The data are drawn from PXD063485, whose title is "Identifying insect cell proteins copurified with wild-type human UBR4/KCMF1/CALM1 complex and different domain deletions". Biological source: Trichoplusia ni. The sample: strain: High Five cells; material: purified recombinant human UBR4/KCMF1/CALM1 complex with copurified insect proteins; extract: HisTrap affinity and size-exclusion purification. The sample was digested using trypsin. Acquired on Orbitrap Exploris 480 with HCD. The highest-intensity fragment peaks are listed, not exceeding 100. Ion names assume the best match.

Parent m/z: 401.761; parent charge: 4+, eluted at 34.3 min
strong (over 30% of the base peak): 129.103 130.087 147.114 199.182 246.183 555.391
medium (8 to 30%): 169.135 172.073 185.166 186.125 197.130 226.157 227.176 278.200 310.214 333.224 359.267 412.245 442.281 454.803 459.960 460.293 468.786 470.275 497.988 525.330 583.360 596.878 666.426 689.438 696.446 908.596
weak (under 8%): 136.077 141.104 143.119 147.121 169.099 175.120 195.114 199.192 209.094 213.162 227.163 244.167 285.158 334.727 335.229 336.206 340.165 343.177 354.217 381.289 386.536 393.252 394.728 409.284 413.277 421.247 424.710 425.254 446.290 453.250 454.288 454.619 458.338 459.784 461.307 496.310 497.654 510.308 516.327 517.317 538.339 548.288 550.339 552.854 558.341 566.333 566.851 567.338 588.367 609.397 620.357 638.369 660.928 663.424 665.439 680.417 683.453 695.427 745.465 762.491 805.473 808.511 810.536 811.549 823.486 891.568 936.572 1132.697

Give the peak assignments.
147.11 y1 +K; 246.18 y2 +V; 359.27 y3 +I; 458.34 y4 +V; 555.39 y5 +P; 278.20 y5^2; 683.45 y6 +Q; 811.55 y7 +K; 908.60 y8 +P; 454.80 y8^2; 596.88 y11^2 +GNL; 660.93 y12^2 +K; 689.44 y13^2 +G; 459.96 y13^3; 497.65 y14^3 +L; 227.18 b2 +LL; 583.36 b6; 696.45 b7 +L; 461.31 b9^2 +PK; 525.33 b10^2 +Q; 129.10 y1-H2O; 130.09 y1-NH3; 666.43 y6-NH3; 891.57 y8-NH3; 446.29 y8-NH3^2; 588.37 y11-NH3^2; 226.16 b5-H2O^2; 566.33 b6-NH3; 516.33 b10-H2O^2; 199.18 a2; 169.14 internal PV-CO; 172.07 internal GN; 185.17 internal VI-CO; 186.13 internal GK; 197.13 internal PV; 213.16 internal VI; 285.16 internal GNL; 310.21 internal PVI; 354.22 internal PKQ; 409.28 internal PVIV; 550.34 internal PKQPV; 663.42 internal PKQPVI; 460.29 y13^3 iso1; 497.99 y14^3 iso1

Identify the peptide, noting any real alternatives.
- LLGKGNLPKQPVIVK (firm)

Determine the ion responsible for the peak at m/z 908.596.
The peak at m/z 908.596 is y8: the last 8 residues (PKQPVIVK), charge 1+.

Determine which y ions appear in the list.
y1, y2, y3, y4, y5, y6, y7, y8, y11, y12, y13 and y14.

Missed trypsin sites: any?
The missed-cleavage count is 2, with no cut after K4 and K9.

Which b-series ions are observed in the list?
b2, b6, b7, b9 and b10.